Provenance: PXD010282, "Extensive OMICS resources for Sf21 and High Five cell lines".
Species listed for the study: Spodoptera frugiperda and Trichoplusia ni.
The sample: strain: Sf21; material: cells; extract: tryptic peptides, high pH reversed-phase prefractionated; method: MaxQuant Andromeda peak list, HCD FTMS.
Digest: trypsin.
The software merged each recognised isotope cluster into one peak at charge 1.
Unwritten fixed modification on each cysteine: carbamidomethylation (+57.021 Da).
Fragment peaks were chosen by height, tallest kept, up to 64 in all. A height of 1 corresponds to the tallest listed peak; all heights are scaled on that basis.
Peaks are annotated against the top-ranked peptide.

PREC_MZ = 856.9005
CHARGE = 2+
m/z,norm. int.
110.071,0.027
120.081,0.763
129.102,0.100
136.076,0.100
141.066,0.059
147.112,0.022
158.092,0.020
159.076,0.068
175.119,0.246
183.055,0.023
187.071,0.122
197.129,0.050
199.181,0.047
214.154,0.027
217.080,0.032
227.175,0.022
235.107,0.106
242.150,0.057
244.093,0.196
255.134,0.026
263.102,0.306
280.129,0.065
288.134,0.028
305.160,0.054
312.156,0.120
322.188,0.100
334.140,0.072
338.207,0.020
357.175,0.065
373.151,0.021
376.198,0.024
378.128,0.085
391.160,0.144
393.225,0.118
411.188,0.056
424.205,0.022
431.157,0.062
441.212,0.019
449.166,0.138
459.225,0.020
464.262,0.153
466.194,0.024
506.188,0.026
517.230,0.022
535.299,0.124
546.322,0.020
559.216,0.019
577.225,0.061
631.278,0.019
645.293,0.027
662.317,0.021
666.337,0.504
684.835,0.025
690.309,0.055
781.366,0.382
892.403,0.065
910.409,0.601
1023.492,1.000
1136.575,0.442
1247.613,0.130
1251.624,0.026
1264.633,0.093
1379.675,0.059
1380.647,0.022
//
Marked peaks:
* 175.12 = y1
* 322.19 = y2
* 393.23 = y3
* 464.26 = y4
* 535.30 = y5
* 666.34 = y6
* 781.37 = y7
* 910.41 = y8
* 1023.49 = y9
* 1136.58 = y10
* 1264.63 = y11
* 187.07 = b2
* 334.14 = b3
* 449.17 = b4
* 577.23 = b5
* 690.31 = b6
* 158.09 = y1-NH3
* 305.16 = y2-NH3
* 376.20 = y3-NH3
* 892.40 = y8-H2O
* 1247.61 = y11-NH3
* 431.16 = b4-H2O
* 559.22 = b5-H2O
* 159.08 = a2
* 662.32 = a6
* 199.18 = int. LL-CO
* 214.15 = int. QL-CO
* 227.18 = int. LL
* 235.11 = int. DF-CO
* 242.15 = int. QL
* 244.09 = int. DQ
* 263.10 = int. DF
* 357.18 = int. DQL
* 378.13 = int. DFD
* 391.16 = int. FDQ
* 506.19 = int. DFDQ
* 120.08 = F immonium
Putative IDs:
- ADFDQLLEDMAAAFR (99%)
Formula: C75H113N19O25S
Theoretical neutral mass: 1711.7876 Da
Error: -0.7 ppm
Share of listed intensity explained: 86%
Precursor neutral mass: 1711.786 Da